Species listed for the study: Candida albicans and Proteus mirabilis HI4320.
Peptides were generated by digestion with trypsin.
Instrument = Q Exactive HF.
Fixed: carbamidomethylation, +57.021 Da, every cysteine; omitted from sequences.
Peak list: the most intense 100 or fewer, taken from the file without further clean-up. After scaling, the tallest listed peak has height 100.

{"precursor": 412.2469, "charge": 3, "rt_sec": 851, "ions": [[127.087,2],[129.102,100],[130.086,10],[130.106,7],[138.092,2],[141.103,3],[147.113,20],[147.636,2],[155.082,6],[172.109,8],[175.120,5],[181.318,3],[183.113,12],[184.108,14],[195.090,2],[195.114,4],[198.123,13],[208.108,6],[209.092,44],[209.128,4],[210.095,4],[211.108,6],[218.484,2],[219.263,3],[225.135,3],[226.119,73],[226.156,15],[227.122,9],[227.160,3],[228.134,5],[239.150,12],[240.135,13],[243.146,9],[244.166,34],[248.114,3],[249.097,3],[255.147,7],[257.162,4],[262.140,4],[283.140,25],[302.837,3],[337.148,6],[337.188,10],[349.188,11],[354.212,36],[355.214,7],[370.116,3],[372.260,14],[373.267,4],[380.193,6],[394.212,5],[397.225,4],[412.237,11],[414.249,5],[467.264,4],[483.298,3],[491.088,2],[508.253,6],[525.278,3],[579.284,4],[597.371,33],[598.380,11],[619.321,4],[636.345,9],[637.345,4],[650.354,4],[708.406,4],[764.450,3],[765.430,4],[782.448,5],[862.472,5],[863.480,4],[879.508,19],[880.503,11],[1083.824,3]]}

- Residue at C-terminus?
  It is lysine (K).

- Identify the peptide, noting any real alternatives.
  LNKPGQPQKPK
Certainty: 99%

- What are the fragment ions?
  - y1-H2O, 129.10
- y1-NH3, 130.09
- y1-H2O isotope, 130.11
- y1, 147.11
- b2-NH3, 211.11
- y2-H2O, 226.16
- y2-H2O isotope, 227.16
- b2, 228.13
- y2, 244.17
- int. PGQ, 283.14
- int. PQK, 354.21
- int. PQK isotope, 355.21
- y3, 372.26
- y3 isotope, 373.27
- int. PGQP, 380.19
- y4-NH3, 483.30
- int. PGQPQ, 508.25
- y5, 597.37
- y5 isotope, 598.38
- int. PGQPQK, 636.35
- int. PGQPQK isotope, 637.35
- y6-NH3, 708.41
- y7-NH3, 765.43
- y7, 782.45
- y8-NH3, 862.47
- y8-NH3 isotope, 863.48
- y8, 879.51

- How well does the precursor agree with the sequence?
  Calculated m/z: 412.2471; error: -0.4 ppm.

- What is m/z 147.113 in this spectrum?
  The peak at m/z 147.113 belongs to y1, i.e. the last residue (K), charge 1+.

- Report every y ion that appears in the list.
  y1, y2, y3, y5, y7 and y8.

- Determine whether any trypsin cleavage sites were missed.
  Count: 0.